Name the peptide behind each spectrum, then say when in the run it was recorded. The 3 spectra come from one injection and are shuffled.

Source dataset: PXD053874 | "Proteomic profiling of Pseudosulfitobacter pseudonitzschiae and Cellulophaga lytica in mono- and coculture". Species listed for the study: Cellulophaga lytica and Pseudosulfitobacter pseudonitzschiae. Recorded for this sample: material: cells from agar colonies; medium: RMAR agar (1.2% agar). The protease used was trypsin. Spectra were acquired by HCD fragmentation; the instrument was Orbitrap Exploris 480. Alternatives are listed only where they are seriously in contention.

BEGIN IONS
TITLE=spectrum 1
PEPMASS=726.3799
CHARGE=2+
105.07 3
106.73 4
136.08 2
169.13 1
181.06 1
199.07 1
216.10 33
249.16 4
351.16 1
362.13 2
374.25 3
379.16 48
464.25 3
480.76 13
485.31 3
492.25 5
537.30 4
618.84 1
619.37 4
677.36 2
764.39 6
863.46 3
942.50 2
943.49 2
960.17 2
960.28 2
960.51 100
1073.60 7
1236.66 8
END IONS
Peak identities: 374.25 y3 +KAR; 677.36 y6 +STD; 764.39 y7 +S; 863.46 y8 +V; 960.51 y9 +P; 480.76 y9^2+; 1073.60 y10 +I; 537.30 y10^2+; 1236.66 y11 +Y; 216.10 b2 +SQ; 379.16 b3 +Y; 492.25 b4 +I; 942.50 y9-H2O; 943.49 y9-NH3; 199.07 b2-NH3; 362.13 b3-NH3; 351.16 a3; 464.25 a4; 136.08 Imm-Y
Interpretation: SQYIPVSSTDKAR (near certain, 99%)
Retention time: 14.6 min

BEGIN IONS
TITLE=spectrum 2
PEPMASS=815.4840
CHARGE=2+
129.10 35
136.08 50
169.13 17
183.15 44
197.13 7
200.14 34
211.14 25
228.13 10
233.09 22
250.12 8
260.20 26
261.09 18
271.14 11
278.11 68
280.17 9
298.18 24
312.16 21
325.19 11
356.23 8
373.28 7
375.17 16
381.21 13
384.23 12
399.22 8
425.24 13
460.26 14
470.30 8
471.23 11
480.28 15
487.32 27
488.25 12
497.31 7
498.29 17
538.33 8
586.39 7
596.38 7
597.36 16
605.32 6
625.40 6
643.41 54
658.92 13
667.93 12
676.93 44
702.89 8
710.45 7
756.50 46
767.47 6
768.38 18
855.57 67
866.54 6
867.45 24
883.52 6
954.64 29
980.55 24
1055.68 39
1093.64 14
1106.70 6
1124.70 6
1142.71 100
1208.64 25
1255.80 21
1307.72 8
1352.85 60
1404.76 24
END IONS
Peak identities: 260.20 y2 +KL; 373.28 y3 +L; 487.32 y4 +N; 586.39 y5 +V; 643.41 y6 +G; 756.50 y7 +L; 855.57 y8 +V; 954.64 y9 +V; 1055.68 y10 +T; 1142.71 y11 +S; 1255.80 y12 +L; 1352.85 y13 +P; 676.93 y13^2+; 278.11 b2 +YN; 375.17 b3 +P; 488.25 b4 +L; 470.30 y4-NH3; 1124.70 y11-H2O; 667.93 y13-H2O^2+; 261.09 b2-NH3; 471.23 b4-NH3; 250.12 a2; 460.26 a4; 183.15 int(PL-CO); 211.14 int(PL); 271.14 int(GVN); 280.17 int(PLS-H2O); 298.18 int(PLS); 356.23 int(NLK); 384.23 int(LGVN); 399.22 int(PLST); 498.29 int(PLSTV); 597.36 int(PLSTVV); 136.08 Imm-Y
Interpretation: YNPLSTVVLGVNLKL (near certain, 99%)
Further peaks fit a co-eluting peptide: NLPVDLLVYDLETK [z=2] - 228.13 b2; 325.19 b3; 768.38 y6; 867.45 y7; 1208.64 y10; 1404.76 y12
Retention time: 49.0 min

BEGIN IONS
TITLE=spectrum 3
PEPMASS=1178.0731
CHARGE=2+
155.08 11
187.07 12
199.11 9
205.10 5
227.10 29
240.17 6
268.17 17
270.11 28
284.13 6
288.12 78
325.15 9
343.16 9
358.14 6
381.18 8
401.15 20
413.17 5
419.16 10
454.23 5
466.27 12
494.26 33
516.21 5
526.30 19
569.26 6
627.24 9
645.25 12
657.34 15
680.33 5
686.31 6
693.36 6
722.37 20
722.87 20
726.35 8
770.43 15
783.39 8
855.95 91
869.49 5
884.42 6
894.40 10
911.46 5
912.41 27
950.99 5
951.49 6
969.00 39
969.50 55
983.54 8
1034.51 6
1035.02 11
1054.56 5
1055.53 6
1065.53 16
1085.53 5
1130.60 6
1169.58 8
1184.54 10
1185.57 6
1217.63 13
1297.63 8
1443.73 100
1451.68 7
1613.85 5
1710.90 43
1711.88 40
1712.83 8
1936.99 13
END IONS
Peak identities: 526.30 y4; 657.34 y5 +M; 770.43 y6 +L; 869.49 y7 +V; 983.54 y8 +N; 1130.60 y9 +F; 1217.63 y10 +S; 1443.73 y12 +PE; 722.37 y12^2+; 1613.85 y14 +GL; 1710.90 y15 +P; 855.95 y15^2+; 1936.99 y17 +PE; 969.00 y17^2+; 1034.51 y18^2+ +M; 187.07 b2 +GE; 288.12 b3 +T; 419.16 b4 +M; 516.21 b5 +P; 645.25 b6 +E; 912.41 b9 +PGL; 911.46 y16-H2O^2+; 270.11 b3-H2O; 401.15 b4-H2O; 627.24 b6-H2O; 894.40 b9-H2O; 884.42 a9; 155.08 int(PG); 199.11 int(PE-CO); 227.10 int(PE); 268.17 int(PGL); 284.13 int(EPG); 358.14 int(MPE); 381.18 int(PEPG); 494.26 int(PEPGL); 722.87 y12^2+ isotope; 969.50 y17^2+ isotope; 1035.02 y18^2+ isotope
Interpretation: GETMPEPGLPESFNVLMHELK (near certain, 99%)
Retention time: 45.8 min